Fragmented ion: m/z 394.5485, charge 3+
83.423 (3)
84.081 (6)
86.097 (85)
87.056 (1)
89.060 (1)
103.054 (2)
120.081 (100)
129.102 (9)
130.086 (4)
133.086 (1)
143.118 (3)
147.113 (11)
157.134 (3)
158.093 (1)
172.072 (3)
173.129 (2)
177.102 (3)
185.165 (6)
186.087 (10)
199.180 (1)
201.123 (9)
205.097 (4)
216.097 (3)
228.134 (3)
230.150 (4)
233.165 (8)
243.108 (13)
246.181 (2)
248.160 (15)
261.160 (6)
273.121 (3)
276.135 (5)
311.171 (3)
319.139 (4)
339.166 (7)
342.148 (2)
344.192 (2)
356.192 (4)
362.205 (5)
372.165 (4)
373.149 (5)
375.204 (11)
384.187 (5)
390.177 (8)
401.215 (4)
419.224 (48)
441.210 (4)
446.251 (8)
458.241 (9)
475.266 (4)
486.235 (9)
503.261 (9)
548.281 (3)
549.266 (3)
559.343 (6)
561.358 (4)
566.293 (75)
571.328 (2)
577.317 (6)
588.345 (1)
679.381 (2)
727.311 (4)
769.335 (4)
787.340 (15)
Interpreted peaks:
mz,ion
147.113,y1+ +K
248.160,y2+ +T
362.205,y3+ +N
419.224,y4+ +G
566.293,y5+ +F
679.381,y6+ +I
261.160,b2+ +FL
375.204,b3+ +N
503.261,b5+ +AG
129.102,y1-H2O+
130.086,y1-NH3+
230.150,y2-H2O+
344.192,y3-H2O+
401.215,y4-H2O+
548.281,y5-H2O+
549.266,y5-NH3+
486.235,b5-NH3+
233.165,a2+
475.266,a5+
158.093,NA-CO internal
172.072,GN internal
177.102,FG-CO internal
186.087,NA internal
205.097,FG internal
216.097,NT internal
228.134,LN internal
243.108,NAG internal
273.121,GNT internal
319.139,FGN internal
356.192,LNAG internal
84.081,K-NH3 immonium
86.097,L/I immonium
87.056,N immonium
120.081,F immonium
Proposed peptide: FLNAGIFGNTK
Chance of being right: 99%
Mods: none
Elemental formula: C55H84N14O15
Calculated monoisotopic mass: 1180.6241 Da
Precursor mass error: -0.3 ppm
Explained intensity: 77%
Cleavages seen: 8 of 10
Measured neutral mass: 1180.624 Da
Residues whose order the peaks leave open: F1-L2, A4-G5

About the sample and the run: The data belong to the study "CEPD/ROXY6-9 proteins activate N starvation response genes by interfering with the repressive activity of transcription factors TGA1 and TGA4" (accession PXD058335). Sample species: Arabidopsis thaliana. Conditions of this sample: strain: Col-0; material: root; treatment: biotin 150 µM, 1 h; extract: streptavidin pull-down of biotinylated proteins. The proteins underwent trypsin digestion. The data come from Q Exactive HF. Where isotope peaks gave a fragment's charge, it was converted to its singly charged m/z.